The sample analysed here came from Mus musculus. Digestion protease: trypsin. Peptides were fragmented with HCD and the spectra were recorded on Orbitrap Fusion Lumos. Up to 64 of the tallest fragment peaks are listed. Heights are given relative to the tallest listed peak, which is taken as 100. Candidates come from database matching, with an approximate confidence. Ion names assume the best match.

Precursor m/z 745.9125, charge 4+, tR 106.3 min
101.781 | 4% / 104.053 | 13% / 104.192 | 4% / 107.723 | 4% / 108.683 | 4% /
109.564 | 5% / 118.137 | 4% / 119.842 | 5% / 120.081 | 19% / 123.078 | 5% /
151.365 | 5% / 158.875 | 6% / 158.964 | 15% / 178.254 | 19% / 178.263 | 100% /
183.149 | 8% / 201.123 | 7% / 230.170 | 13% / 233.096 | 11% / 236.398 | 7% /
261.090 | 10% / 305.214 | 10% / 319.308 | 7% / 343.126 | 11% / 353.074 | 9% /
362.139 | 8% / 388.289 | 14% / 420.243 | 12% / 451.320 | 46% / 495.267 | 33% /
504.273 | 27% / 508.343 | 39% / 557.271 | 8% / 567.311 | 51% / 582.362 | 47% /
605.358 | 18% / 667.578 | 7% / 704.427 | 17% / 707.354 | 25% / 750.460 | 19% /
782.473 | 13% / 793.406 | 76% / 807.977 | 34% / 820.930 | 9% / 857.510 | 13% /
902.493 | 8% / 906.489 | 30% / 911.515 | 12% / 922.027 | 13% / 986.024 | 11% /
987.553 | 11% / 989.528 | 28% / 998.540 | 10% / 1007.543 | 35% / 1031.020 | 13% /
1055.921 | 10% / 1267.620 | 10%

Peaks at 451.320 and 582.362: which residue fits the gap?
The difference is 131.042, which corresponds to methionine (M), residue mass 131.040.

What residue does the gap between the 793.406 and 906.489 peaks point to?
The interval measures 113.083 and matches leucine or isoleucine (L/I), residue mass 113.084.

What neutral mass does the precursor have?
2979.621 Da, the result of (m/z minus 1.00728) times 4.

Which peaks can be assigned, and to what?
451.320	y1+ +K(tmtpro)
582.362	y2+ +M
782.473	y4+ +SI
911.515	y5+ +E
750.460	y8++ +GK(tmtpro)V
807.977	y9++ +D
857.510	y10++ +V
922.027	y11++ +E
987.553	y12++ +M
420.243	b1+ +(tmtpro)-D
567.311	b2+ +F
793.406	b4+ +PE
906.489	b5+ +L
1007.543	b6+ +T
1267.620	b8+ +ME
986.024	b12++
989.528	b6-H2O+
201.123	SI internal
233.096	TM internal
261.090	ME internal
362.139	TME internal
605.358	DGK(tmtpro) internal
704.427	VDGK(tmtpro) internal
104.053	M immonium
120.081	F immonium
305.214	tag ion

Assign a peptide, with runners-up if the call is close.
(tmtpro)-DFPELTMEVDGK(tmtpro)VESIMK(tmtpro), probability 99%